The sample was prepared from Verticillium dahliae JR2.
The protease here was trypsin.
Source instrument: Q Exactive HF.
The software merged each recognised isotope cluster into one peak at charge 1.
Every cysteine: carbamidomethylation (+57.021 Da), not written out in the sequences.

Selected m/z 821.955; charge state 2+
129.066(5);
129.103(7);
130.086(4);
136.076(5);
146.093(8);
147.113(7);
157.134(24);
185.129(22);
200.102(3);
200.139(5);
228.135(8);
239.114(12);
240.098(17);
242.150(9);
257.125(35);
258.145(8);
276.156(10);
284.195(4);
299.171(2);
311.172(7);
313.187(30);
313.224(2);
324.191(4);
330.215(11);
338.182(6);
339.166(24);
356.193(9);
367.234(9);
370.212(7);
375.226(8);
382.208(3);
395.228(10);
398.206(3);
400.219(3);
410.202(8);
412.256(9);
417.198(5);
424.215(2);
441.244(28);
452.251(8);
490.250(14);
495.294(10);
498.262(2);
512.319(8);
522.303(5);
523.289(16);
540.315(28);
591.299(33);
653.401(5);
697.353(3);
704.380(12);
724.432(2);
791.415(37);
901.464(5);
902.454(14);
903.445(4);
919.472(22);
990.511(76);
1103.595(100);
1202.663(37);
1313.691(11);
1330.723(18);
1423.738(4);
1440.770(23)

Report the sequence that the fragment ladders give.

For the precursor at m/z 821.955 in charge state 2+, the neutral mass is 1641.895 Da.

The y series goes from the C-terminus, and its starting value is water plus a proton (19.018):
y1 147.113: +128.095 = K
y2 276.156: +129.043 = E
y3 375.226: +99.070 = V
y4 490.250: +115.024 = D
y5 591.299: +101.049 = T
y6 704.380: +113.081 = L/I
y7 791.415: +87.035 = S
y8 919.472: +128.057 = Q
y9 990.511: +71.039 = A
y10 1103.595: +113.084 = L/I
y11 1202.663: +99.068 = V
y12 1330.723: +128.060 = Q
Spacing between the final y ion and MH+: 312.18 = residues left unassigned

Reading the b ions from the N-terminus, with a proton (1.007) as the start:
b2 185.129: +184.122 = possibly A + L/I
b3 313.187: +128.058 = Q
b4 441.244: +128.057 = Q
b5 540.315: +99.071 = V
b6 653.401: +113.086 = L/I
b7 724.432: +71.031 = A

Putting the steps together: [184.122]QQVLAQSLTDVEK. This is not a full sequence. Read L as L or I.

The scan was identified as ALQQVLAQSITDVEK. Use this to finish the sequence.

AL accounts for the 184.122 gap (calc. 184.121).
The peptide's calculated mass is 1641.894 Da.

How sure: 99%
Matched peaks: 129.103 (y1-H2O); 130.086 (y1-NH3); 147.113 (y1); 157.134 (a2); 185.129 (b2); 200.102 (AQ internal); 200.139 (QV-CO internal); 228.135 (QV internal); 242.150 (LQ internal); 257.125 (QQ internal); 258.145 (y2-H2O); 276.156 (y2); 284.195 (VLA internal); 313.187 (b3); 356.193 (QQV internal); 370.212 (LQQ internal); 375.226 (y3); 400.219 (LAQS internal); 412.256 (QVLA internal); 417.198 (SITD internal); 424.215 (b4-NH3); 441.244 (b4); 490.250 (y4); 512.319 (a5); 522.303 (b5-H2O); 523.289 (b5-NH3); 540.315 (b5); 591.299 (y5); 653.401 (b6); 704.380 (y6); 724.432 (b7); 791.415 (y7); 901.464 (y8-H2O); 902.454 (y8-NH3); 919.472 (y8); 990.511 (y9); 1103.595 (y10); 1202.663 (y11); 1313.691 (y12-NH3); 1330.723 (y12); 1440.770 (y13-H2O)